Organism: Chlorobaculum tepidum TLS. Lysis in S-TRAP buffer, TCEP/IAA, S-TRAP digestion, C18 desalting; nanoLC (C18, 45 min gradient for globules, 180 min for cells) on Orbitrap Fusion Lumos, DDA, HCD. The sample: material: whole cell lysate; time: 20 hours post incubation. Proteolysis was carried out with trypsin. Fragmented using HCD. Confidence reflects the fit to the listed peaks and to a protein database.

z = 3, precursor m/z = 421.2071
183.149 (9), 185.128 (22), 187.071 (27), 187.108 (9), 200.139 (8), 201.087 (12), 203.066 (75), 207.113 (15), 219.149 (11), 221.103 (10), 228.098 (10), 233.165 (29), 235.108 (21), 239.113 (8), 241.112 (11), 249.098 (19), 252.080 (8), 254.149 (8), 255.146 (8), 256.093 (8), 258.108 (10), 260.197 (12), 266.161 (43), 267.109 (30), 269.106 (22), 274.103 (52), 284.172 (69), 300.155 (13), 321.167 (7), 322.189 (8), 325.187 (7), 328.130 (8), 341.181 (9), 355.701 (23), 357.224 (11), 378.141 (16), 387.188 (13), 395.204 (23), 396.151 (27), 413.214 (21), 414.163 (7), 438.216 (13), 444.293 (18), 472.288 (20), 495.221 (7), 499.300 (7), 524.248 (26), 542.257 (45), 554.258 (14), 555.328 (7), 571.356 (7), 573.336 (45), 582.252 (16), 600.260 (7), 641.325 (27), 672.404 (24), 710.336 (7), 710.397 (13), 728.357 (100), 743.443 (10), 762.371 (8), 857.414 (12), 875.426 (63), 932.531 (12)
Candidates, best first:
1) SDALFSVEEHK - high
PTMs: none | Calculated mass: 1260.5986 Da | Precursor mass error: +0.7 ppm | Explained intensity: 64% | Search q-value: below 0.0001 | From protein: DNA polymerase III subunit alpha (dnaE, Q8KE50) | Measured neutral mass: 1260.599 Da | Stretches of unproven order: S1-D2, H10-K11
Annotated peaks:
185.128	internal AL
187.071	internal DA
187.108	internal SV
203.066	b2
207.113	y3++
235.108	internal FS
239.113	internal EH-CO
249.098	internal EH-H2O
256.093	b3-H2O
266.161	y2-H2O
267.109	internal EH
274.103	b3
284.172	y2
300.155	internal DAL
321.167	y5++
378.141	internal EEH-H2O
387.188	b4
395.204	y3-H2O
396.151	internal EEH
413.214	y3
438.216	y7++
495.221	internal VEEH
524.248	y4-H2O
542.257	y4
641.325	y5
728.357	y6
857.414	y7-H2O
875.426	y7
Likely co-fragmented peptide: VATVSLPR [z=2] - y4 472.288, y5 571.356, y6 672.404, y7 743.443